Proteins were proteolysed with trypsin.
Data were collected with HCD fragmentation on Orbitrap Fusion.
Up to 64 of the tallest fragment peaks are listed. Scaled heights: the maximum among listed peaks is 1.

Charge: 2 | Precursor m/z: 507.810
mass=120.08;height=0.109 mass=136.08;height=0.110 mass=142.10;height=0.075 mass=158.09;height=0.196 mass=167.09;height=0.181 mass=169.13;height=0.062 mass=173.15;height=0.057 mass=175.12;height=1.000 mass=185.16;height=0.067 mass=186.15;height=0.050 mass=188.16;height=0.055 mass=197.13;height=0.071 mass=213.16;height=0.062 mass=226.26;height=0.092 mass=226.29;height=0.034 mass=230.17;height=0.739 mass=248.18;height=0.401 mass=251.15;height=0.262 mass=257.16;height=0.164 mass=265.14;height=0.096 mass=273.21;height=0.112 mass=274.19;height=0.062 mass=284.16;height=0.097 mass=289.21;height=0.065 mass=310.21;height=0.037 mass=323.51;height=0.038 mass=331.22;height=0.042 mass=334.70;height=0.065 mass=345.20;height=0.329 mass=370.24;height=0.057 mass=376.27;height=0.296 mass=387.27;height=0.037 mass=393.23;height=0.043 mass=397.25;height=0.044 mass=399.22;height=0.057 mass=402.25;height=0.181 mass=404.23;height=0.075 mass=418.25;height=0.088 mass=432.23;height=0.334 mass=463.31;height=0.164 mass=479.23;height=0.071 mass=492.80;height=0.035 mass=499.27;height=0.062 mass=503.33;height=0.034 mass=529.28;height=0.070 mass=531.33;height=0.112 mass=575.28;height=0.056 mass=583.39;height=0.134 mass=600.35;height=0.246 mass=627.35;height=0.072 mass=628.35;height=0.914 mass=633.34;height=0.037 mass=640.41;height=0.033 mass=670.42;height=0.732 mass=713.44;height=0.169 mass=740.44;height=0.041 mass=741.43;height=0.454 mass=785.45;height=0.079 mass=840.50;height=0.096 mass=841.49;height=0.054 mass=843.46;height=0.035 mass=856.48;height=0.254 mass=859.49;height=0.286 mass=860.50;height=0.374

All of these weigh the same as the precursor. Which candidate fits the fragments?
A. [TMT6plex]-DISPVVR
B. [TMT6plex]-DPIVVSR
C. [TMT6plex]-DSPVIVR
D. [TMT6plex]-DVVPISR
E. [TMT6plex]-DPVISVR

Which one? C, [TMT6plex]-DSPVIVR. Matched b and y ion counts: 6 for A, 4 for B, 11 for C, 4 for D and 6 for E.

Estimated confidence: 99%
Ions assigned: y1+ at 175.12, y2+ at 274.19, y3+ at 387.27, y5+ at 583.39, y6+ at 670.42, b1+ at 345.20, b2+ at 432.23, b3+ at 529.28, b4+ at 628.35, b5+ at 741.43, b6+ at 840.50, y1-NH3+ at 158.09, y2-NH3+ at 257.16, y3-NH3+ at 370.24, a2+ at 404.23, a4+ at 600.35, a5+ at 713.44, internal PV-CO at 169.13, internal VI-CO at 185.16, internal PV at 197.13, internal VI at 213.16, internal SPV at 284.16, internal PVI at 310.21, internal SPVI at 397.25, cleaved tag at 230.17